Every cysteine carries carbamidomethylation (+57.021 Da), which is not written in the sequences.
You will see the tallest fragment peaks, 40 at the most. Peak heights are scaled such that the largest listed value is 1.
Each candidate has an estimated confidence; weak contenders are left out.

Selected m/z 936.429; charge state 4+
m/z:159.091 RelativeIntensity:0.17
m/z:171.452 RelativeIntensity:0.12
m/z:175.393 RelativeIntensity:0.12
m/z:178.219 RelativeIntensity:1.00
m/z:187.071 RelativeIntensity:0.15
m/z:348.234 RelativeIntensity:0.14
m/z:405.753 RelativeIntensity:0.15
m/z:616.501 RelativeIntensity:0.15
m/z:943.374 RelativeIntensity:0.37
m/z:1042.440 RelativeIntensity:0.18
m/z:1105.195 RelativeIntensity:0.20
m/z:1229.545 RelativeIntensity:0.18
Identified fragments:
943.374: y7
1042.440: y8
187.071: b2
159.091: immonium W
Candidates, best first:
- ADEDPIMGFHQMFLLK(gg)NINDAWVCTNDMFR, tentative, 60%
- none of these, tentative, 40%
Neutral mass: 3741.687 Da

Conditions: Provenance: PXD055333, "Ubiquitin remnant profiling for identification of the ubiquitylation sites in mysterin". Source species: Homo sapiens. Recorded for this sample: strain: HEK293T; material: cells; genotype: mysterin wild type overexpression; extract: K-ε-GG ubiquitin remnant peptide enrichment. The digestion used trypsin. MS2 spectra: HCD, acquired on Orbitrap Fusion Lumos.